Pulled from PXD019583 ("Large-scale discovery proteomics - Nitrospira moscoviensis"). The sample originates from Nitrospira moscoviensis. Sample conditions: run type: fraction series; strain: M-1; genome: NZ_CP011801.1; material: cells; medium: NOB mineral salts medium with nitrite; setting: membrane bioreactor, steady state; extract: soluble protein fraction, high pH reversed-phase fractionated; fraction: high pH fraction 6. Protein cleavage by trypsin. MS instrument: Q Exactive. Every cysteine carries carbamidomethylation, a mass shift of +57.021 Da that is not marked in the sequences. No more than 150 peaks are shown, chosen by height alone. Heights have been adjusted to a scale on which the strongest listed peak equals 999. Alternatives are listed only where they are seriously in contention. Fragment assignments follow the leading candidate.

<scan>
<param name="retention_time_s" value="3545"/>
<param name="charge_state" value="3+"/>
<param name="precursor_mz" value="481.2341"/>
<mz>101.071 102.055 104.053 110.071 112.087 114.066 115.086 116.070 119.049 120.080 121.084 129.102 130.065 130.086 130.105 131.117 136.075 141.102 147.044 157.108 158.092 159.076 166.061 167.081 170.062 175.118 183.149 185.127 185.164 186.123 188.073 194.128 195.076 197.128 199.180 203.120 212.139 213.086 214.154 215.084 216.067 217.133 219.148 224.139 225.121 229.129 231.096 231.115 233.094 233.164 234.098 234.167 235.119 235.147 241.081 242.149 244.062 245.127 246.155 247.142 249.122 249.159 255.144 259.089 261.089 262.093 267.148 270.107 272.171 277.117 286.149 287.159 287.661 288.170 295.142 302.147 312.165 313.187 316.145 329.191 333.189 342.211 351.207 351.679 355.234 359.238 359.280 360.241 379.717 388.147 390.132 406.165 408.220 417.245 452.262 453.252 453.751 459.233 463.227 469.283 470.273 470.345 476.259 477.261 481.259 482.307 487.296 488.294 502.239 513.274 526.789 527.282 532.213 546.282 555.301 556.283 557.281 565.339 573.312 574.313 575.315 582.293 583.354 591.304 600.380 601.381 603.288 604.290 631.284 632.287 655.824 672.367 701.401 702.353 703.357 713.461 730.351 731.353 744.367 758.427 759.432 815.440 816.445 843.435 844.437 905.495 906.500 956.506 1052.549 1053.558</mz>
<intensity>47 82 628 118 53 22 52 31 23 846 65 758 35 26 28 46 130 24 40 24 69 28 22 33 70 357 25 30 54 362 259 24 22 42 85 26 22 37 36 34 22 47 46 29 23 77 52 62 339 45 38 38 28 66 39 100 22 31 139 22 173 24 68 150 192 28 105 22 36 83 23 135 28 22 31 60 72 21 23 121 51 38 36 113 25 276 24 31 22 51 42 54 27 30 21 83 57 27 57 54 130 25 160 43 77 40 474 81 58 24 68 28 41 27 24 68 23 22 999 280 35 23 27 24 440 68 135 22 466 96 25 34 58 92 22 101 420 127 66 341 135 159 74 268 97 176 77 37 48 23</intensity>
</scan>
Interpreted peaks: 573.312 y5 | 120.080 imm F | 104.053 imm M | 175.118 y1 | 758.427 y7 | 233.094 a2 | 574.313 y5 M+1 | 261.089 b2 | 905.495 y8 | 476.259 y4 | 287.159 y5²⁺ | 759.432 y7 M+1 | 329.191 y3 | 453.252 y8²⁺ | 102.055 imm E | 906.500 y8 M+1 | 312.165 y3-NH3 | 158.092 y1-NH3 | 255.144 y2-NH3 | 556.283 y5-NH3 | 526.789 y9²⁺ | 121.084 imm F M+1 | 302.147 internal PFG | 701.401 y6 | 453.751 y8²⁺ M+1 | 112.087 imm R-NH3 | 333.189 internal FGK | 477.261 y4 M+1 | 390.132 b3 | 234.098 a2 M+1 | 272.171 y2 | 351.207 y6²⁺ | 575.315 y5 M+2 | 262.093 b2 M+1 | 287.661 y5²⁺ M+1 | 459.233 y4-NH3 | 655.824 y11²⁺ | 591.304 y10²⁺ | 157.108 y1-H2O | 379.717 y7²⁺
Likeliest peptide: MEEFFGKPFGPR
Reliability: 99%
Modifications: none
Formula: C68H96N16O17S
Calculated mass: 1440.6860 Da
Explained intensity: 41%
Backbone bonds with an ion: 11 of 11
Source protein: Putative periplasmic serine endoprotease DegP-like (NITMOv2_0222, A0A0K2G6R1)
Order not shown by the fragments: none
Likely co-fragmented peptide: VMRDEVLLQLAR (3+), giving 231.115 b2 | 246.155 y2 | 359.238 y3 | 487.296 y4 | 502.239 b4 | 600.380 y5 | 631.284 b5 | 713.461 y6 | 730.351 b6 | 843.435 b7